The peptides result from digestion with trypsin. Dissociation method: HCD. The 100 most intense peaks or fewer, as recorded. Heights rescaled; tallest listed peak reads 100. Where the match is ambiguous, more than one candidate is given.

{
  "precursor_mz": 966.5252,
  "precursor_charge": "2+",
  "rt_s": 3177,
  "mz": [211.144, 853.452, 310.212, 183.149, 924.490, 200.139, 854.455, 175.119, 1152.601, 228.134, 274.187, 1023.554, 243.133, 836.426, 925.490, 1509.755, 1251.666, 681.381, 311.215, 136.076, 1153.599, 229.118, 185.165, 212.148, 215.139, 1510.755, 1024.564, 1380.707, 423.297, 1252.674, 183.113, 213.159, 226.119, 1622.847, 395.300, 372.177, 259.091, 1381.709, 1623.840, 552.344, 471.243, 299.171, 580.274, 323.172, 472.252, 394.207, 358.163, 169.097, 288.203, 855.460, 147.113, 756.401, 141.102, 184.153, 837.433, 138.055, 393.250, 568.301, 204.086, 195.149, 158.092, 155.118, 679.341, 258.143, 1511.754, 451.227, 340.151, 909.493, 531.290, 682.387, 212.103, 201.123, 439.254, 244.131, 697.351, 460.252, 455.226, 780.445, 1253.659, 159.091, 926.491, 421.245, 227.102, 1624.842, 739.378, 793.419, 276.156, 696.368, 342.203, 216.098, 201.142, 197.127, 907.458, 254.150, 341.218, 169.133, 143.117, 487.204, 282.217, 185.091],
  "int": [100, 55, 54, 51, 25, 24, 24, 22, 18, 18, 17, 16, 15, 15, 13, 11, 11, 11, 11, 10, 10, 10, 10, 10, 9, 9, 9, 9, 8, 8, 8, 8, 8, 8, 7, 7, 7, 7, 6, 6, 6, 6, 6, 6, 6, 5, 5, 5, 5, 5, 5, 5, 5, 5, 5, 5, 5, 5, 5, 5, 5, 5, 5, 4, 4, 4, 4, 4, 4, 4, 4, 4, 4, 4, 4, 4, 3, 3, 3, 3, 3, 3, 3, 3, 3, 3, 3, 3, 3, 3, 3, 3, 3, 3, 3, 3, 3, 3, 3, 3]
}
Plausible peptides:
1. PLVIEEVEVAPPQAGEVR	99%
Mass error: -0.3 ppm | Intensity explained: 80% | Bond coverage: 14 of 17 | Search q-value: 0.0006 | Observed mass: 1931.036 Da | Stretches of unproven order: P1-L2, P12-Q13, G15-E16
Peak labels:
  175.119 y1
  274.187 y2
  460.252 y4
  531.290 y5
  756.401 y7
  853.452 y8
  924.490 y9
  1023.554 y10
  1152.601 y11
  1251.666 y12
  1380.707 y13
  1509.755 y14
  1622.847 y15
  211.144 b2
  310.212 b3
  423.297 b4
  552.344 b5
  681.381 b6
  780.445 b7
  909.493 b8
  158.092 y1-NH3
  739.378 y7-NH3
  836.426 y8-NH3
  907.458 y9-NH3
  183.149 a2
  282.217 a3
  395.300 a4
  141.102 internal-AP-CO
  169.097 internal-AP
  185.165 internal-LV-CO
  201.123 internal-EV-CO
  213.159 internal-LV
  215.139 internal-IE-CO
  226.119 internal-PQ
  229.118 internal-EV
  243.133 internal-IE
  259.091 internal-EE
  323.172 internal-PPQ
  340.151 internal-EEV-H2O
  342.203 internal-VIE
  358.163 internal-EEV
  372.177 internal-IEE
  394.207 internal-APPQ
  451.227 internal-PPQAG
  471.243 internal-VIEE
  487.204 internal-EEVE
  580.274 internal-PPQAGE
  184.153 a2 13C
  212.148 b2 13C
  311.215 b3 13C
  682.387 b6 13C
  837.433 y8-NH3 13C
  854.455 y8 13C
  855.460 y8 13C2
  925.490 y9 13C
  926.491 y9 13C2
  1024.564 y10 13C
  1153.599 y11 13C
  1252.674 y12 13C
  1381.709 y13 13C
  1510.755 y14 13C
  1511.754 y14 13C2
  1623.840 y15 13C
  1624.842 y15 13C2